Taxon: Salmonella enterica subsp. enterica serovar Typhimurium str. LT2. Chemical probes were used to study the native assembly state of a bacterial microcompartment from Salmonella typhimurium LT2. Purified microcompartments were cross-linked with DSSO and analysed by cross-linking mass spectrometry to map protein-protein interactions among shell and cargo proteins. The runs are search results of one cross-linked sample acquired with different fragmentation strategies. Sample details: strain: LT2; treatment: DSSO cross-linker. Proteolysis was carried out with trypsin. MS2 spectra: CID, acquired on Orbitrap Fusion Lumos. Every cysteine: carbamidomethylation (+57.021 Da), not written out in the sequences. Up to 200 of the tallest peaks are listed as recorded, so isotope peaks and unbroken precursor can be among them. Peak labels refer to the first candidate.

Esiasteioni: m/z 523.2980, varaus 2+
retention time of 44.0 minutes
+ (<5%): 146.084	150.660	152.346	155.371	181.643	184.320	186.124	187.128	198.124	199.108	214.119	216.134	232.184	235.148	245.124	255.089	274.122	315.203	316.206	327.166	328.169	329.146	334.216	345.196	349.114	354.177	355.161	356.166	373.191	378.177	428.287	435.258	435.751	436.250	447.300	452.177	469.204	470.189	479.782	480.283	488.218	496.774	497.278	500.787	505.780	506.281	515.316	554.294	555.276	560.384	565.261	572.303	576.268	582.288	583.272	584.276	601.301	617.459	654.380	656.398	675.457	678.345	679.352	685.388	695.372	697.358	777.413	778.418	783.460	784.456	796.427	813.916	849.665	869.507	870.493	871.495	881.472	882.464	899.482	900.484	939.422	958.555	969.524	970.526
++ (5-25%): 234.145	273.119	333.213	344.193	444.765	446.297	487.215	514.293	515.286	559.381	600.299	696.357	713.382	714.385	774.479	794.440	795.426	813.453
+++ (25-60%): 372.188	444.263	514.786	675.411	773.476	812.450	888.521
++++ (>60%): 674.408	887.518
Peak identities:
ion	m/z
y6	674.408
y8	887.518
y8++	444.263
y8 iso1	888.521
y7	773.476
p-NH3++	514.786
b4	372.188
y6 iso1	675.411
b8	812.450
y3	333.213
p-H2O++	514.293
b7	713.382
y2	234.145
y8++ iso1	444.765
a4	344.193
y4	446.297
y7 iso1	774.479
p-NH3++ iso1	515.286
y5	559.381
b8 iso1	813.453
b6	600.299
b8-NH3	795.426
b5	487.215
b3	273.119
b8-H2O	794.440
b7-NH3	696.357
b7 iso1	714.385
b7-H2O	695.372
b9	899.482
b4 iso1	373.191
b4-NH3	355.161
b8-NH3 iso1	796.427
b6-NH3	583.272
y9++	479.782
y3 iso1	334.216
y5 iso1	560.384
b9 iso1	900.484
y8-NH3	870.493
b6-H2O	582.288
b6 iso1	601.301
y4 iso1	447.300
y9++ iso1	480.283
a4 iso1	345.196
y2-H2O	216.134
b5-NH3	470.189
b7-NH3 iso1	697.358
b4-H2O	354.177
y2 iso1	235.148
b9-NH3	882.464
y8-NH3++	435.751
a3	245.124
b9-H2O	881.472
b5-H2O	469.204
a8	784.456
b5 iso1	488.218
internal-NV	214.119
y8-NH3 iso1	871.495
y8-H2O++	435.258
y4-H2O	428.287
internal-NV-CO	186.124
a7	685.388
b6-NH3 iso1	584.276
y9	958.555
b3 iso1	274.122
y6-H2O	656.398
internal-NVD	329.146
b4-NH3 iso1	356.166
y3-H2O	315.203
a6	572.303
y8-H2O	869.507
y8-NH3++ iso1	436.250
internal-NV-CO iso1	187.128
Candidate: SANVDLLVSK
Assignment confidence: near certain
Mods: none
Monoisotopic mass: 1044.5815 Da
Matched intensity: 97%
Cleavages seen: 9 of 9
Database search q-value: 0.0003
Measured neutral mass: 1044.581 Da